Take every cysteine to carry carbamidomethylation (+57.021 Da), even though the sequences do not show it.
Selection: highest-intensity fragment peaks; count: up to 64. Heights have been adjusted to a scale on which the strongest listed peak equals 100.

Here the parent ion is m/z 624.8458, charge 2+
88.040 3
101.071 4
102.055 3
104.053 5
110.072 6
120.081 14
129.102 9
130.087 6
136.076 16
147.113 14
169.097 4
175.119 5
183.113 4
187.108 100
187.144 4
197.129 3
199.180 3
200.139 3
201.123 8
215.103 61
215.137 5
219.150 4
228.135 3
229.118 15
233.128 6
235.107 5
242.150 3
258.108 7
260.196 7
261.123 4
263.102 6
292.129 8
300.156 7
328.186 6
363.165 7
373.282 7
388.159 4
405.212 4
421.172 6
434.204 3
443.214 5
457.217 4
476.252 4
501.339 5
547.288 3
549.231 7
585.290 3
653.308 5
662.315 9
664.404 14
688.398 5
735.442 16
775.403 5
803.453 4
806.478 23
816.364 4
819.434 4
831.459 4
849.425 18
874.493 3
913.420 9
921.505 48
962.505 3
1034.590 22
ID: DVIDAAYQIIK
Match probability: 0.99
Modified residues: none
Monoisotopic mass: 1247.6762 Da
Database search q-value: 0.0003
Source protein: L-lactate dehydrogenase (PSYICH_LOCUS23, A0A9P0CCN5)
Protein's organism: Psylliodes chrysocephalus
Neutral mass: 1247.677 Da
Residues the ladder does not order: D1-V2
Peak labels:
88.040 3 a1
101.071 4 imm. Q
102.055 3 none
104.053 5 none
110.072 6 none
120.081 14 none
129.102 9 y1-H2O
130.087 6 y1-NH3
136.076 16 imm. Y
147.113 14 y1
169.097 4 none
175.119 5 none
183.113 4 none
187.108 100 a2
187.144 4 none
197.129 3 none
199.180 3 none
200.139 3 none
201.123 8 internal ID-CO
215.103 61 b2
215.137 5 none
219.150 4 none
228.135 3 none
229.118 15 internal ID
233.128 6 none
235.107 5 internal AY
242.150 3 internal QI
258.108 7 internal DAA
260.196 7 y2
261.123 4 none
263.102 6 none
292.129 8 internal YQ
300.156 7 internal IDA
328.186 6 b3
363.165 7 internal AYQ
373.282 7 y3
388.159 4 none
405.212 4 internal YQI
421.172 6 internal DAAY
434.204 3 internal AAYQ
443.214 5 b4
457.217 4 none
476.252 4 internal AYQI
501.339 5 y4
547.288 3 none
549.231 7 none
585.290 3 b6
653.308 5 none
662.315 9 none
664.404 14 y5
688.398 5 none
735.442 16 y6
775.403 5 none
803.453 4 none
806.478 23 y7
816.364 4 none
819.434 4 none
831.459 4 none
849.425 18 none
874.493 3 none
913.420 9 none
921.505 48 y8
962.505 3 none
1034.590 22 y9

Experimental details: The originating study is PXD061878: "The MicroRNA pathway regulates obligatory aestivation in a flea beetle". Biological source: Psylliodes chrysocephalus. Conditions of this sample: material: whole body, adult females (pool of 4). Protein cleavage by trypsin. Fragmentation by HCD; spectra measured on Q Exactive.